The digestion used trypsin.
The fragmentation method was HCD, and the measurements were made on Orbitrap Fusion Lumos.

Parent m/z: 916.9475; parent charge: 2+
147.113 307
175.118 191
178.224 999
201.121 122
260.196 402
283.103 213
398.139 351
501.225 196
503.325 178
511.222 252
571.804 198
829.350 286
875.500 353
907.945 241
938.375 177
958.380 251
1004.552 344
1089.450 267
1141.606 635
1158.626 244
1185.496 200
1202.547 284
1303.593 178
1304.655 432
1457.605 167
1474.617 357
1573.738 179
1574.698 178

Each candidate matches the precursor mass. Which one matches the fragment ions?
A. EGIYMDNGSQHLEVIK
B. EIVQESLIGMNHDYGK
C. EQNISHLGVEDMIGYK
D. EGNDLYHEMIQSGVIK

Candidate D: EGNDLYHEMIQSGVIK. How many b and y ions does each candidate match? 3 for A, 1 for B, 1 for C and 11 for D.

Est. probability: 0.99
Annotated peaks:
147.113 y1
260.196 y2
503.325 y5
875.500 y8
1004.552 y9
1141.606 y10
1304.655 y11
829.350 b7
958.380 b8
1089.450 b9
1474.617 b13
283.103 b3-H2O
511.222 b5-H2O
1185.496 b10-NH3
1457.605 b13-NH3
907.945 precursor-H2O^2+